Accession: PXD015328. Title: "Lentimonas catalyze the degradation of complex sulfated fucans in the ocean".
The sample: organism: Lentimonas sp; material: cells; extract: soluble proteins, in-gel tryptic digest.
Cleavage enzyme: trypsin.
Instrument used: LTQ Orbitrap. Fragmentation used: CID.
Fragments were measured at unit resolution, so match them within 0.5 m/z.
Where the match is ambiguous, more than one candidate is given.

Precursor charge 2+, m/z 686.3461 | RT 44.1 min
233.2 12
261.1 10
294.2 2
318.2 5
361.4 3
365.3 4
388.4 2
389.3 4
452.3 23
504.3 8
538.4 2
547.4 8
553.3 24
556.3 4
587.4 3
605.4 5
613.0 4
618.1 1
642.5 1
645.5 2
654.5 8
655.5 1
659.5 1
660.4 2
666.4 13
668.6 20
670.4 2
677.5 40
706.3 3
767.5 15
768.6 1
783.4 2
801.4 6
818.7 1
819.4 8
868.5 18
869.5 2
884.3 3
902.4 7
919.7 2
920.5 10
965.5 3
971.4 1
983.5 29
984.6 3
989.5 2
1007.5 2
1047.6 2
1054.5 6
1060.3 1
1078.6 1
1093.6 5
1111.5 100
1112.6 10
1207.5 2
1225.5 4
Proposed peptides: {"FIGADTTLTSAM[+15.9949]K": "99%"}
Mods: oxidation on M12
Elemental formula: C59H98N14O21S
Matched intensity: 87%
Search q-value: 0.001
Fragment ions:
mz,ion
233.2,a2
261.1,b2
294.2,y2
318.2,b3
365.3,y3
389.3,b4
452.3,y4
504.3,b5
547.4,y11-H2O 2+
553.3,y5
556.3,y11 2+
587.4,b6-H2O
605.4,b6
613.0,y12 2+
666.4,y6
677.5,prec-H2O 2+
706.3,b7
767.5,y7
768.6,y7 isotope
801.4,b8-H2O
819.4,b8
868.5,y8
869.5,y8 isotope
902.4,b9-H2O
920.5,b9
965.5,y9-H2O
983.5,y9
984.6,y9 isotope
989.5,b10-H2O
1007.5,b10
1054.5,y10
1078.6,b11
1093.6,y11-H2O
1111.5,y11
1112.6,y11 isotope
1225.5,b12